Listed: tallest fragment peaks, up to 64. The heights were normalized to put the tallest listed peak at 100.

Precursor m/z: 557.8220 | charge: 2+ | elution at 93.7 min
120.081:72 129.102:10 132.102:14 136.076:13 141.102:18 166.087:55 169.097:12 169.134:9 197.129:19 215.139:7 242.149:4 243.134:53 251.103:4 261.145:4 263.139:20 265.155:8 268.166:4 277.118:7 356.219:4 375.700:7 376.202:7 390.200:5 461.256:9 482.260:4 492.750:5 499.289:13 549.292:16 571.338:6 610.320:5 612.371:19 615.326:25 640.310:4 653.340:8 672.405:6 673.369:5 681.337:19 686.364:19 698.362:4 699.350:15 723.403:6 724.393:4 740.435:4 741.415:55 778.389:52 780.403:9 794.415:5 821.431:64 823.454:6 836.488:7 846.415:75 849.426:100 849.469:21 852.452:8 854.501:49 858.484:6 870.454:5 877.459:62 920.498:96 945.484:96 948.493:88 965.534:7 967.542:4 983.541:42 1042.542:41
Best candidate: KEQIIELEL (prob. 80%); or LKAGEIELEL (prob. 15%)
Fragment annotation (best match):
ion	m/z
y1	132.10
y2-H2O	243.13
y2	261.15
y3-H2O	356.22
b4-NH3	482.26
b4	499.29
b5	612.37
b6-H2O	723.40
b6-NH3	724.39
b6	741.42
b7-H2O	836.49
b7	854.50
b8-H2O	965.53
b8	983.54
Probably co-isolated: APVFRDYVF, 2+, precursor 557.29. Ions: y1 166.09, b2 169.10, y2 265.16, b3 268.17, b5 571.34, b6 686.36, y5 699.35, y6 846.42, b7 849.43, y7 945.48, b8 948.49, y8 1042.54

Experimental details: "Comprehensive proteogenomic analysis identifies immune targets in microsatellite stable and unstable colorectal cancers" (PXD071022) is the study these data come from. The biological source of the sample is Homo sapiens. The sample: material: primary tumor tissue (large intestine); clinical group: colorectal adenocarcinoma; extract: HLA class I peptides (W6/32 immunoprecipitation). Take into account that no protease digestion was applied to these peptides. Tandem mass spectra were obtained on Orbitrap Ascend.